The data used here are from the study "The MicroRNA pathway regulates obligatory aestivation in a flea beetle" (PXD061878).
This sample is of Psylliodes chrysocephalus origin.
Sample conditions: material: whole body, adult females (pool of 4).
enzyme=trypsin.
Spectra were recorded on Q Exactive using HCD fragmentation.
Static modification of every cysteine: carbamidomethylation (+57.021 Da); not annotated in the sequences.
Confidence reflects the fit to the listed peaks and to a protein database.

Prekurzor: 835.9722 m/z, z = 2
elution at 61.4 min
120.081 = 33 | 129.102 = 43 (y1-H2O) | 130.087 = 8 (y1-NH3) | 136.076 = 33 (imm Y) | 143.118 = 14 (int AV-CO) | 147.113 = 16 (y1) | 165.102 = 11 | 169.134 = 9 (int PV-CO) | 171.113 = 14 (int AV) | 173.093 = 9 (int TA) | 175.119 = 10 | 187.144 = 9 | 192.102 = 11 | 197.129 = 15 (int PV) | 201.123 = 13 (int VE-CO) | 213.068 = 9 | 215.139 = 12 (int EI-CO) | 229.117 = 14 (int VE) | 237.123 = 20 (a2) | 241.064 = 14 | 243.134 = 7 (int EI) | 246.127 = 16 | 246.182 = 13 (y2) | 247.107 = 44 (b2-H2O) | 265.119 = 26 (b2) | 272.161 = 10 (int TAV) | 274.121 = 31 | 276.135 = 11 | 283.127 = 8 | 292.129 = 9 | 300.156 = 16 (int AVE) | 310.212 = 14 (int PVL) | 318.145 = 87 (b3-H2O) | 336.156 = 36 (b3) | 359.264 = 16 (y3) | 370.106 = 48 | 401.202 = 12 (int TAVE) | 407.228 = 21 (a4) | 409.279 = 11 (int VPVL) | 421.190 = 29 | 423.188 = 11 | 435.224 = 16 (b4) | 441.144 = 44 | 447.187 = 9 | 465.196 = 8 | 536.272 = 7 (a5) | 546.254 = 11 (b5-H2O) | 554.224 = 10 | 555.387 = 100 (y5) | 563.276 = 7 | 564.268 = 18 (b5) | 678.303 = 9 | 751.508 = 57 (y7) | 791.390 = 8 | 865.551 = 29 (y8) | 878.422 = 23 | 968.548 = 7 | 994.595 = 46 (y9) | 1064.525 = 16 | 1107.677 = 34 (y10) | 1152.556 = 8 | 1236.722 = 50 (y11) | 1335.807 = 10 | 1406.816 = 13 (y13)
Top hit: YTAVEIENPVPVLVK
Conf.: near certain
Not ruled out: none
Modifications: none
Monoisotopic mass: 1669.9291 Da
Explained intensity: 68%
Source protein: Bifunctional glutamate/proline--tRNA ligase (PSYICH_LOCUS12295, A0A9P0GDY6)
Precursor neutral mass: 1669.930 Da
Order not shown by the fragments: Y1-T2, P9-V10, P11-V12